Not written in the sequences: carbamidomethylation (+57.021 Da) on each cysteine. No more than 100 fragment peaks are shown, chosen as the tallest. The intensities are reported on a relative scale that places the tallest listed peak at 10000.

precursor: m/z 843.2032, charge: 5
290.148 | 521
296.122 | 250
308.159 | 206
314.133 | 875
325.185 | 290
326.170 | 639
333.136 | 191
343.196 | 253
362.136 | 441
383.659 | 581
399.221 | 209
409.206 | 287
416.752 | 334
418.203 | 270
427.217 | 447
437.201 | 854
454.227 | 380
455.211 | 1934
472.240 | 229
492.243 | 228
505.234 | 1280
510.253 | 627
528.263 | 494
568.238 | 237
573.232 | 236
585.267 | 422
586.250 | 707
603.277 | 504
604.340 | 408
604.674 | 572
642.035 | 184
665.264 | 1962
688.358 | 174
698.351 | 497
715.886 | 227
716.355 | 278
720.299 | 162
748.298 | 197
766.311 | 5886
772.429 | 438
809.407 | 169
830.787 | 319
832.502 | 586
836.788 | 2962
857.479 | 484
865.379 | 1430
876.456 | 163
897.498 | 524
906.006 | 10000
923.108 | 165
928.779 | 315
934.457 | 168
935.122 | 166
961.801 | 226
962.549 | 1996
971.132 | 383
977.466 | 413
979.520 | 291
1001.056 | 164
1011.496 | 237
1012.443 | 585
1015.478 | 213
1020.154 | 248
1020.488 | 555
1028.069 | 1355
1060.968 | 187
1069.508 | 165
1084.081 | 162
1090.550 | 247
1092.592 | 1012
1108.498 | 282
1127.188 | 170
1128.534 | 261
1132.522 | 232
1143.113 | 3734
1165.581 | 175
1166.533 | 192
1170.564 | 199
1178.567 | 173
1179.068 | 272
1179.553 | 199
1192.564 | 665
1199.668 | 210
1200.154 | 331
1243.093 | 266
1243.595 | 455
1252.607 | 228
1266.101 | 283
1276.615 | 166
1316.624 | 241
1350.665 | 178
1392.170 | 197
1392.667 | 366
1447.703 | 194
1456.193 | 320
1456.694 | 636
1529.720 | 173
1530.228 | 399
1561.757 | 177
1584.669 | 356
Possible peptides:
* AAFPDTLTPIVQGHTDELWGLDIHPSMEQFVTCSQDR, 90%
Mods: only the fixed ones; Formula: C185H279N49O60S2; Calculated mass: 4210.9728 Da; Intensity explained: 29%; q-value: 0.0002; Neutral mass: 4210.980 Da; Order not fixed by the main ion series: A1-F3, P4-T6, P9-H24, P25-Q29, Q35-R37
Fragment ions: 290.148 -> b3 | 296.122 -> int. PDT-H2O | 314.133 -> int. PDT | 333.136 -> y5++ | 383.659 -> y6++ | 399.221 -> int. GLDI | 418.203 -> y3 | 427.217 -> int. PDTL | 505.234 -> y4 | 528.263 -> int. PDTLT | 573.232 -> int. PSMEQ | 585.267 -> b6-H2O | 603.277 -> b6 | 665.264 -> y5 | 688.358 -> a7 | 698.351 -> b7-H2O | 716.355 -> b7 | 720.299 -> int. PSMEQF | 748.298 -> y6-H2O | 766.311 -> y6 | 865.379 -> y7 | 1012.443 -> y8 | 1132.522 -> y29+++ | 1584.669 -> y13

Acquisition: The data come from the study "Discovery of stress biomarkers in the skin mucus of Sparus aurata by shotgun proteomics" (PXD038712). The sample comes from Sparus aurata. Recorded for this sample: material: skin mucus; treatment: hypoxia. Digestion: trypsin. Tandem mass spectra were obtained on Q Exactive.